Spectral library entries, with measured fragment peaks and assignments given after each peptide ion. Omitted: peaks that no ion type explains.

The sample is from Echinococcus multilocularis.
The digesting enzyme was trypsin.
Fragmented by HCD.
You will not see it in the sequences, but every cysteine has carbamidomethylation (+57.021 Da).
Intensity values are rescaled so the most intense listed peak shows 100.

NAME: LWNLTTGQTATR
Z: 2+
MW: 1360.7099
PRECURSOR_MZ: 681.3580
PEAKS
101.071   15.9 "immonium Q"
112.087   9.5 "immonium R-NH3"
159.092   37.6 "immonium W"
175.119   48.8 "y1"
272.177   59.0 "a2"
276.165   8.3 "y2"
300.171   60.9 "b2"
414.214   53.1 "b3"
448.253   10.4 "y4"
633.332   32.3 "y6"
734.378   57.7 "y7"
835.427   100.0 "y8"
948.511   35.4 "y9"
1044.543   8.9 "y10-H2O"
1045.537   19.2 "y10-NH3"
1062.554   96.0 "y10"
END
Certainty: high

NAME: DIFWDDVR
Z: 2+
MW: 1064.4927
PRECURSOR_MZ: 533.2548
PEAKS
86.097   52.9 "immonium L/I"
88.040   3.5 "a1"
112.087   1.7 "immonium R-NH3"
120.081   73.7 "immonium F"
158.093   4.7 "y1-NH3"
159.092   9.5 "immonium W"
175.119   20.6 "y1"
187.107   2.8 "int DV-CO"
201.123   100.0 "a2"
215.103   2.6 "int DV"
229.118   17.9 "b2"
257.161   3.1 "y2-NH3"
274.187   70.2 "y2"
306.159   9.0 "int FW-CO"
330.129   1.4 "int DDV"
334.154   4.4 "int FW"
337.150   1.9 "y5-NH3++"
372.188   1.1 "y3-NH3"
376.186   1.4 "b3"
389.214   10.4 "y3"
417.139   2.1 "int WDD"
449.183   1.1 "int FWD"
504.241   17.7 "y4"
564.210   2.2 "int FWDD"
690.320   27.9 "y5"
820.368   1.3 "y6-NH3"
837.388   25.5 "y6"
END
Certainty: very high